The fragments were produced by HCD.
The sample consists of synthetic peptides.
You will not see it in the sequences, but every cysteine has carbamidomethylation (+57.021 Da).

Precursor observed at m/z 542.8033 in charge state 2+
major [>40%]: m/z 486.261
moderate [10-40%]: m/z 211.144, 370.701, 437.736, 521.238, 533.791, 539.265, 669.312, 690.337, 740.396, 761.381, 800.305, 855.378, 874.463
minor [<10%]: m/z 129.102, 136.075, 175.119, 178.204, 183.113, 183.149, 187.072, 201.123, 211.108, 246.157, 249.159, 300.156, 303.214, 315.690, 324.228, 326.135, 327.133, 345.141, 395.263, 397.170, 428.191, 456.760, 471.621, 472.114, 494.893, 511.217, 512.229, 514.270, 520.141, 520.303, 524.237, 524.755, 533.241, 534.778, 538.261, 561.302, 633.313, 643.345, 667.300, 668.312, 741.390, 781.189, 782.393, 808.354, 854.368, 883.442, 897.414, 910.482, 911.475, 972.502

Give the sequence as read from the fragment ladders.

Neutral precursor mass: 1083.592 Da, from m/z 542.8033 at charge 2+.

y series read C-terminus first; origin at water plus a proton (19.018):
y1 175.119: +156.101 = R
y2 303.214: +128.095 = K
y4 561.302: +258.088 = a mass that would fit E + E
y5 690.337: +129.035 = E
y6 761.381: +71.044 = A
y7 874.463: +113.082 = L/I
Taking the last y ion from MH+ leaves 210.14 = a mass that would fit L/I + P

For the b series, read from the N-terminus and start from a proton (1.007):
b2 211.144: +210.137 = a mass that would fit L/I + P
b3 324.228: +113.084 = L/I
b4 395.263: +71.035 = A
b? 782.393: +387.130 = an unresolved gap
b? 910.482: +128.089 = K
End of the b ladder to MH+ - H2O: 156.11 = R

Result: [210.137 Da]LAE[258.088 Da]KR, incomplete where a mass is shown. Read L as L or I.

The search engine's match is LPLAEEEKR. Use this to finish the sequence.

LP weighs 210.137, for the gap of 210.137.
EE weighs 258.085, for the gap of 258.088.
Total: 1083.592 Da calculated, 1083.592 Da from the precursor.

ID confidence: firm
Interpreted peaks:
- y1, 175.119
- a2, 183.149
- b2, 211.144
- y2, 303.214
- b3, 324.228
- b4, 395.263
- y7²⁺, 437.736
- y8²⁺, 486.261
- precursor-H2O²⁺, 533.791
- y4, 561.302
- PLAEEE internal, 669.312
- y5, 690.337
- y6, 761.381
- b7, 782.393
- y7, 874.463
- b8, 910.482